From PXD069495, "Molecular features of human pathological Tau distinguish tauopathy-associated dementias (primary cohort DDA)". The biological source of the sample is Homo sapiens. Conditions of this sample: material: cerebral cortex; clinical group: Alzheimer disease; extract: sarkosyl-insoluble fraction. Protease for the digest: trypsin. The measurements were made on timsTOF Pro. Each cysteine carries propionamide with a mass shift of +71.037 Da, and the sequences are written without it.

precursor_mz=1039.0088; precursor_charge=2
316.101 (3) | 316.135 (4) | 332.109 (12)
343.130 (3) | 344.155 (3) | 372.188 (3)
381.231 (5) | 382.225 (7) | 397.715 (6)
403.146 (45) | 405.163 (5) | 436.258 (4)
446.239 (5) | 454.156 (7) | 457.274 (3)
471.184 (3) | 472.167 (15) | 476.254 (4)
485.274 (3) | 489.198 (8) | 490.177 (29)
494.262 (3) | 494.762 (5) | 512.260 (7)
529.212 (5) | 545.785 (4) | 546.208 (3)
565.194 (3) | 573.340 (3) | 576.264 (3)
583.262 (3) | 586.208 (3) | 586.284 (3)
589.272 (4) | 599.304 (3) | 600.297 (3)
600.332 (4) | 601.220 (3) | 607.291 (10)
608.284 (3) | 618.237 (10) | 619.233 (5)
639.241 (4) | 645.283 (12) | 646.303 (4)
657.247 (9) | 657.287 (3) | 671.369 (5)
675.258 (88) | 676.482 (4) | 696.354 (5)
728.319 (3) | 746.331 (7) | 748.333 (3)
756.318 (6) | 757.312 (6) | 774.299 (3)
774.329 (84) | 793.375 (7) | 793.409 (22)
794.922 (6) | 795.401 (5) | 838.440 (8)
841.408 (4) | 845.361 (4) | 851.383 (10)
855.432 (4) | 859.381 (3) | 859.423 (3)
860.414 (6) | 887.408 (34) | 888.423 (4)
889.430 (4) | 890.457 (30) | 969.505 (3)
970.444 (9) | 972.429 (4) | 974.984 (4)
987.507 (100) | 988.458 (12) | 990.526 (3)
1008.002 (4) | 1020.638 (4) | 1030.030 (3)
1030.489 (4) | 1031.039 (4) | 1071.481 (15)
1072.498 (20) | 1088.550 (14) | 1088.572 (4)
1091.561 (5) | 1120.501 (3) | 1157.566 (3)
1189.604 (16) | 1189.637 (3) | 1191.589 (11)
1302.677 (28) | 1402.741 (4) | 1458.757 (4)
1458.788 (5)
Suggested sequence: [Carbamyl]-SSDASQGVITTPPPPSMPHK (fair, 70%); alternatively something else (speculative, 30%)
Peak annotations: 381.231 -> y3 | 512.260 -> y4 | 599.304 -> y5 | 696.354 -> y6 | 793.409 -> y7 | 890.457 -> y8 | 987.507 -> y9 | 1088.550 -> y10 | 1189.604 -> y11 | 1302.677 -> y12 | 1458.788 -> y14 | 619.233 -> b6 | 888.423 -> b9 | 969.505 -> y9-18 | 601.220 -> b6-18 | 757.312 -> b8-18 | 972.429 -> b10-17 | 1072.498 -> b11-18 | 860.414 -> a9 | 1030.489 -> parent-17(2+) | 316.135 -> internal PSM | 344.155 -> internal ASQG | 372.188 -> internal SQGV | 476.254 -> internal PPPPS | 607.291 -> internal PPPPSM | 889.430 -> b9 M+1